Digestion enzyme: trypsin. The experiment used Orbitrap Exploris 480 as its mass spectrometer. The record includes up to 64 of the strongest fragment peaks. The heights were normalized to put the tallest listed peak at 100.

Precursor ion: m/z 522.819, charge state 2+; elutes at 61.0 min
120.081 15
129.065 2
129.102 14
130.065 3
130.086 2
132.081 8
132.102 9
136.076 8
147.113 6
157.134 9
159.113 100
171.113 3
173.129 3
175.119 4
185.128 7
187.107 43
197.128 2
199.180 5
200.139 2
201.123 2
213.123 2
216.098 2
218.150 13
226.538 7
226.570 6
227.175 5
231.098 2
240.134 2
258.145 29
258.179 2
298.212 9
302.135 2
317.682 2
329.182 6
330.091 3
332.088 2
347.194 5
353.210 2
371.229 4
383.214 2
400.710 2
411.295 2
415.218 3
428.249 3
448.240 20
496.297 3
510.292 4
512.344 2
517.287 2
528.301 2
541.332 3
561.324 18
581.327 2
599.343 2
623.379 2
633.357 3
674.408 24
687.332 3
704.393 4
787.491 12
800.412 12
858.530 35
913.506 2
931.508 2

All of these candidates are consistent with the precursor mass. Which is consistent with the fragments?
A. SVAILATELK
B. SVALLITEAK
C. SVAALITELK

Candidate B. Matching b and y ions: 8 for A, 11 for B and 6 for C.

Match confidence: firm
Explained peaks: 129.10 y1-H2O | 130.09 y1-NH3 | 147.11 y1 | 157.13 int AL-CO | 159.11 a2 | 171.11 int VA | 185.13 int AL | 187.11 b2 | 199.18 int LL-CO | 200.14 y2-H2O | 201.12 y2-NH3 | 218.15 y2 | 227.18 int LL | 231.10 int TE | 240.13 b3-H2O | 258.15 b3 | 298.21 int ALL | 302.14 int TEA | 329.18 y3-H2O | 347.19 y3 | 371.23 b4 | 411.30 int ALLI | 415.22 int ITEA | 448.24 y4 | 561.32 y5 | 674.41 y6 | 787.49 y7 | 858.53 y8